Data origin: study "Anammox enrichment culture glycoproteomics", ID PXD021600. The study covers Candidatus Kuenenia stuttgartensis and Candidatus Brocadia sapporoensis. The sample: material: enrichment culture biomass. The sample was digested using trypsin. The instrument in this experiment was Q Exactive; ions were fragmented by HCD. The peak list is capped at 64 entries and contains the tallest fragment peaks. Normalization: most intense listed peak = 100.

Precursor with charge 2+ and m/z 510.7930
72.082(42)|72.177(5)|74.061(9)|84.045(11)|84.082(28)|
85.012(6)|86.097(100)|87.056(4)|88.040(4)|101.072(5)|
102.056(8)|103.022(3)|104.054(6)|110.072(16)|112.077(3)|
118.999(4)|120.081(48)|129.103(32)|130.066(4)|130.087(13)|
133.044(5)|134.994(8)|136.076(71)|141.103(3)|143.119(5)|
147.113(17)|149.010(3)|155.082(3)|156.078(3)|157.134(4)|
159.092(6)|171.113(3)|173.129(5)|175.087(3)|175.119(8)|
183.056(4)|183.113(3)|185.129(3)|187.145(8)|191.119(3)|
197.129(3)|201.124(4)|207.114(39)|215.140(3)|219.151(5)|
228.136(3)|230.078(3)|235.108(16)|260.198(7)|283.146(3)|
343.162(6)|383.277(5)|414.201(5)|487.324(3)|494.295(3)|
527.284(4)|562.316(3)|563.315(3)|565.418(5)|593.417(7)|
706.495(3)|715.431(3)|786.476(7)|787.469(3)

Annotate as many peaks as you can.
84.082 -> imm(K-NH3), 86.097 -> imm(L/I), 87.056 -> imm(N), 88.040 -> imm(D), 129.103 -> y1-H2O, 130.087 -> y1-NH3, 136.076 -> imm(Y), 147.113 -> y1, 157.134 -> internal AL-CO, 185.129 -> internal AL, 207.114 -> a2, 228.136 -> internal NL, 230.078 -> internal DN, 235.108 -> b2, 260.198 -> y2, 343.162 -> internal LDN, 414.201 -> internal ALDN, 487.324 -> y4, 715.431 -> y6, 786.476 -> y7

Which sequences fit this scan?
AYALDNLLK
Confidence: 0.99

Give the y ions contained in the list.
y1, y2, y4, y6 and y7.